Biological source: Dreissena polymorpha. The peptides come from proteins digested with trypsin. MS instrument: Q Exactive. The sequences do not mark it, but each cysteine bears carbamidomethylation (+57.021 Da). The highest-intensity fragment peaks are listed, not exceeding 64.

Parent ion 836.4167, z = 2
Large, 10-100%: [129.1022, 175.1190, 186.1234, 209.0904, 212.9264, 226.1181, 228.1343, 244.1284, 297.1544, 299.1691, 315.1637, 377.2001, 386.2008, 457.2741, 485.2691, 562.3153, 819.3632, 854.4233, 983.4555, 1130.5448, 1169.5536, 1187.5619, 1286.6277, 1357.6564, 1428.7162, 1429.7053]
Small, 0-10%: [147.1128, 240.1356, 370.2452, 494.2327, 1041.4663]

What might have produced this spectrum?
1. DKAAVGFEYEGKTEK	very strong, 99%

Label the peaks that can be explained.
m/z 129.10: y1-H2O
m/z 147.11: y1
m/z 186.12: int. GK
m/z 226.12: b2-H2O
m/z 228.13: int. AVG
m/z 244.13: b2
m/z 297.15: b3-H2O
m/z 299.17: int. AAVG
m/z 315.16: b3
m/z 370.25: int. KAAV
m/z 377.20: y3
m/z 386.20: b4
m/z 457.27: a5
m/z 485.27: b5
m/z 562.32: y5
m/z 854.42: y7
m/z 983.46: y8
m/z 1130.54: y9
m/z 1169.55: y10-H2O
m/z 1187.56: y10
m/z 1286.63: y11
m/z 1357.66: y12
m/z 1428.72: y13

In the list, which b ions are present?
b2, b3, b4 and b5.

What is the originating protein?
SH3 domain-containing protein (DPMN_053026, A0A9D4CMY5), residues 134 to 148.

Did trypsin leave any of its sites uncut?
2, on the C-terminal side of K2 and K12.

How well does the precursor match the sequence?
The calculated m/z is 836.4149, so the error is +2.2 ppm.